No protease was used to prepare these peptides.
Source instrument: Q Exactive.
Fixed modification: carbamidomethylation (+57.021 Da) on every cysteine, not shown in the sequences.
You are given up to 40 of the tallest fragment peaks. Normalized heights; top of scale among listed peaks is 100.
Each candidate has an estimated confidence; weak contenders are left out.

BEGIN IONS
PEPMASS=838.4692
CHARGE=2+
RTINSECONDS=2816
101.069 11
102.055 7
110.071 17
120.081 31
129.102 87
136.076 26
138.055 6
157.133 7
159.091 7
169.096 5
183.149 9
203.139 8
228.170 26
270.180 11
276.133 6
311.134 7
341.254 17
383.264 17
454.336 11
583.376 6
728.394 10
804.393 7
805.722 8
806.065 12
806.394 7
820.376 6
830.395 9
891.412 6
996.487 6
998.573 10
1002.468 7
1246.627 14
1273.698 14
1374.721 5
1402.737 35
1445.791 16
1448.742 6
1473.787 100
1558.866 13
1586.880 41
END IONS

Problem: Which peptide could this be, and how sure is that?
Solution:
1) VKLIESKEAFQEALA 99%

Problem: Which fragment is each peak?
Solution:
  203.14 y2 +LA
  1448.74 y13
  228.17 b2 +VK
  341.25 b3 +L
  454.34 b4 +I
  583.38 b5 +E
  998.57 b9
  1273.70 b11 +FQ
  1402.74 b12 +E
  1473.79 b13 +A
  1586.88 b14 +L
  1558.87 y14-H2O
  728.39 b13-H2O(2+)
  1445.79 a13
  276.13 int(FQ)
  101.07 immonium Q
  102.06 immonium E
  120.08 immonium F

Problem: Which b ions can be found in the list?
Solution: b2, b3, b4, b5, b9, b11, b12, b13 and b14.